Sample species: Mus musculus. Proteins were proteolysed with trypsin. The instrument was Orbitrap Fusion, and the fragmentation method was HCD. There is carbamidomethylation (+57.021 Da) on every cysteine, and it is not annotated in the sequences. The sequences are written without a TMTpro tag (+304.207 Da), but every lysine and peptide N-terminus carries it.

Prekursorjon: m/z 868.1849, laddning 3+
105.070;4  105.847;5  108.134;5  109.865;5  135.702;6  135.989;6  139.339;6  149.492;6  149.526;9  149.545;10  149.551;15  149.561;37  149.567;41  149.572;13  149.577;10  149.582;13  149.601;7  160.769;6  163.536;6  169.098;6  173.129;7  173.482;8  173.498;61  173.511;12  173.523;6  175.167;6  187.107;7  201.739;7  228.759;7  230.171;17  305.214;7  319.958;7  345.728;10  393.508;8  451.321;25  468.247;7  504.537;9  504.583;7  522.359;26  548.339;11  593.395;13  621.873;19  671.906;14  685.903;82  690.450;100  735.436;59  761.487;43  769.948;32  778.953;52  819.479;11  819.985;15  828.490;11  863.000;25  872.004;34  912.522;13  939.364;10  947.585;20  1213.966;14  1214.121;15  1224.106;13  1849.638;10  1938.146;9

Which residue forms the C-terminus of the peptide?
Lysine, symbol K.

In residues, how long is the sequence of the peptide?
Length: 16 residues.

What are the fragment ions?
{"y1 +K": 451.321, "y2 +A": 522.359, "y3 +A": 593.395, "y4 +P": 690.450, "y4++": 345.728, "y5 +A": 761.487, "y7 +SV": 947.585, "b4++": 548.339, "b5++ +F": 621.873, "b6++ +Q": 685.903, "b7++ +V": 735.436, "b8++ +S": 778.953, "b9++ +V": 828.490, "b10++ +S": 872.004, "y11-H2O++": 671.906, "b8-H2O++": 769.948, "b9-H2O++": 819.479, "b10-H2O++": 863.000, "AP internal": 169.098, "VS internal": 187.107, "intact tag": 305.214, "b9-H2O++ isotope": 819.985}

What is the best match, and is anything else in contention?
1. KTEQFQVSVSVAPAAK (0.99)

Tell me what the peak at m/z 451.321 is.
m/z 451.321 is assigned as y1, that is, the last residue (K), charge 1+.

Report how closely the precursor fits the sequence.
Against the calculated m/z of 868.1843, the error is +0.7 ppm.

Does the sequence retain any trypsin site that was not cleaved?
1, on the C-terminal side of K1.